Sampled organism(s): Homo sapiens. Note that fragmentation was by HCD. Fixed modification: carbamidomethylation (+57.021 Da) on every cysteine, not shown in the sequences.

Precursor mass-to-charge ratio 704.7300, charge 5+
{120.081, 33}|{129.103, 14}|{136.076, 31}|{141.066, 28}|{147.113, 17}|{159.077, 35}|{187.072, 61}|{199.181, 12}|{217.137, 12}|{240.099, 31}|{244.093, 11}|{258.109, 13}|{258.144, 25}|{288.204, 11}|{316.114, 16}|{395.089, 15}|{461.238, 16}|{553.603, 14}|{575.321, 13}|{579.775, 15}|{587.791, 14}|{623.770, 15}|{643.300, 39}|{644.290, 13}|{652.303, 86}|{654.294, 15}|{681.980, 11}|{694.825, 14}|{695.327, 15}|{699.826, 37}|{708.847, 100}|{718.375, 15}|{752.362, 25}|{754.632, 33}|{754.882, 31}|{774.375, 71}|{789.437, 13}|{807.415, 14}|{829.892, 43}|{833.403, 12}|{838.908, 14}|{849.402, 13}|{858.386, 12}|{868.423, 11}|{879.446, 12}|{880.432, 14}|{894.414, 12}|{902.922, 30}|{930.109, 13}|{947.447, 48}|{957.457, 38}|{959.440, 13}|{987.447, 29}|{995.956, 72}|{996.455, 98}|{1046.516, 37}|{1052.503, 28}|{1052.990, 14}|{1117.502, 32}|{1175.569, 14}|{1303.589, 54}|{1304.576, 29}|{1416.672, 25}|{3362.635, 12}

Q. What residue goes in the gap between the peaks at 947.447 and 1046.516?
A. Spacing 99.069 -> valine (V), residue mass 99.068.

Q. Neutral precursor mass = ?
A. Taking the proton mass 1.00728 off the m/z and then multiplying by 5 gives 3518.614 Da.

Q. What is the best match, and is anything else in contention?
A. EGTLREDVCADGLLGEEQMIEQVNDEKGEQK (prob. 90%)

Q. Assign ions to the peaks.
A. 129.103 -> y1-H2O | 147.113 -> y1 | 159.077 -> a2 | 187.072 -> b2 | 240.099 -> internal-EQ-H2O | 244.093 -> internal-ADG | 258.109 -> internal-EQ | 258.144 -> y2-NH3 | 316.114 -> internal-GEE | 461.238 -> y4 | 587.791 -> y10 2+ | 623.770 -> b11 2+ | 643.300 -> y11-H2O 2+ | 652.303 -> y11 2+ | 699.826 -> b13-H2O 2+ | 708.847 -> y12 2+ | 718.375 -> y6 | 774.375 -> y13 2+ | 829.892 -> y14-NH3 2+ | 833.403 -> y7 | 849.402 -> b16-H2O 2+ | 894.414 -> y15-NH3 2+ | 902.922 -> y15 2+ | 947.447 -> y8 | 987.447 -> y17-NH3 2+ | 995.956 -> y17 2+ | 996.455 -> y17 2+ isotope | 1046.516 -> y9 | 1052.503 -> y18 2+

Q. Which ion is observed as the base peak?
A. m/z 708.847, ion y12 2+, the last 12 residues (IEQVNDEKGEQK), charge 2+.

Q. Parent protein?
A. Rho guanine nucleotide exchange factor 35 (ARHGEF35, A5YM69), residues 243 to 273; it is shared, with other genes numbering 1.

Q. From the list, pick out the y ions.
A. y1, y4, y6, y7, y8, y9, y10, y11, y12, y13, y15, y17 and y18.